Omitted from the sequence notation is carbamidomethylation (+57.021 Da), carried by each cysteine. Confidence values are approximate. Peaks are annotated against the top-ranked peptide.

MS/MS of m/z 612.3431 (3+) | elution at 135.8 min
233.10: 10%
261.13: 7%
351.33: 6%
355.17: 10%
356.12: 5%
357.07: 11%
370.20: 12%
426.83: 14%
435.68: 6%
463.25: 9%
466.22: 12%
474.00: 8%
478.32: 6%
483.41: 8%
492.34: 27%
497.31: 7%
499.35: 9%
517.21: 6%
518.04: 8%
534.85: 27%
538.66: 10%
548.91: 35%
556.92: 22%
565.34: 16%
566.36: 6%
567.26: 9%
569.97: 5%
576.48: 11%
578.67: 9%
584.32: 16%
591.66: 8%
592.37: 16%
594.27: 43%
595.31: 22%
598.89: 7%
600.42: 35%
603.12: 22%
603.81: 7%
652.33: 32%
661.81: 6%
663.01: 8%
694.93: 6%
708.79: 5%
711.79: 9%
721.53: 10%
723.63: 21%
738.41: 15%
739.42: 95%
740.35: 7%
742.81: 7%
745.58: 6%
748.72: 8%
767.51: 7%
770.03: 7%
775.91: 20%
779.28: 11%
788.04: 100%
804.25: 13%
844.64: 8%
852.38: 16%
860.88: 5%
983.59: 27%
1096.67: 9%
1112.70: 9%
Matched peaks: 233.10 a2 | 261.13 b2 | 351.33 y3 | 370.20 y7++ | 426.83 y8++ | 466.22 y4 | 483.41 b8-H2O++ | 492.34 b8++ | 499.35 y9-H2O++ | 548.91 b9++ | 556.92 y10++ | 565.34 y5 | 566.36 y5 isotope | 592.37 b10++ or b5-H2O | 652.33 y6 | 738.41 y13++ | 739.42 y7 | 740.35 y7 isotope | 788.04 y14++ | 844.64 y15++ | 852.38 y8 | 983.59 b8 | 1096.67 b9 | 1112.70 y10
Peptide call: FLVLHIPYISSVDFGK
Chance of being right: 0.99
Formula: C90H135N19O22
Intensity explained: 53%
Cleavages seen: 10 of 15
Source protein: Methionine import ATP-binding protein MetN 2 (metN2, Q99VG8)
Position in protein: 308-323
Observed mass: 1834.007 Da
Cleavage: one end was not made by the enzyme
Order not fixed by the main ion series: L4-I6, P7-Y8, F14-K16

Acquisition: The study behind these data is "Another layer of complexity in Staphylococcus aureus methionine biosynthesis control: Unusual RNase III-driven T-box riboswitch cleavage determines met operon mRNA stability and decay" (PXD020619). Species: Staphylococcus aureus subsp. aureus str. Newman. Protease: trypsin. The fragmentation method was CID. Expect fragment mass errors of up to 0.5 m/z.